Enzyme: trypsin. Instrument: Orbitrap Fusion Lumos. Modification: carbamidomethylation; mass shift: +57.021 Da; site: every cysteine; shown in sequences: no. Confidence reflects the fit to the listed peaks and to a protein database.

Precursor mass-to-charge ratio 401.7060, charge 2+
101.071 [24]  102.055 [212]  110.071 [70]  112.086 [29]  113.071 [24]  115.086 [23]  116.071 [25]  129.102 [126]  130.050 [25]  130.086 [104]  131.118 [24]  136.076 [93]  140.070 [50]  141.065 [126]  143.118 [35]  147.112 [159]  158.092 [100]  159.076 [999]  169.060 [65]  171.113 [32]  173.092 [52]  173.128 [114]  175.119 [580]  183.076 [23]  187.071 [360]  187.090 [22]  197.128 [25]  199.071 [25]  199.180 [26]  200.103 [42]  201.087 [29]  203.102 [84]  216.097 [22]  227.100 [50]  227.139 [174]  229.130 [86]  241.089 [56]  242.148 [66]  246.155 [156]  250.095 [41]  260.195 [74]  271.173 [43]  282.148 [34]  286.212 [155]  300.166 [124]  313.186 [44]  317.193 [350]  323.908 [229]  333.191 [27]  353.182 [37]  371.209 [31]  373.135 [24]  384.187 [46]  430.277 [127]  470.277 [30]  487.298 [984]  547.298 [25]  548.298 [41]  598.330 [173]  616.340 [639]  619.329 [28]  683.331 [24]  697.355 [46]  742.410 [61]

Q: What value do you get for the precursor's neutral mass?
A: 801.397 Da = 2 × (m/z − 1.00728).

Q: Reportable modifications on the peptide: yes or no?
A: No, none to report.

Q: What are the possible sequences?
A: DAEGLAAR (confidence 99%)

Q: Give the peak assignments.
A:
* 175.119 = y1
* 246.155 = y2
* 317.193 = y3
* 430.277 = y4
* 487.298 = y5
* 616.340 = y6
* 187.071 = b2
* 373.135 = b4
* 158.092 = y1-NH3
* 229.130 = y2-NH3
* 300.166 = y3-NH3
* 598.330 = y6-H2O
* 169.060 = b2-H2O
* 159.076 = a2
* 143.118 = internal GL-CO
* 171.113 = internal GL
* 173.092 = internal AE-CO
* 183.076 = internal AE-H2O
* 201.087 = internal AE
* 242.148 = internal GLA
* 313.186 = internal GLAA
* 102.055 = imm. E
* 112.086 = imm. R-NH3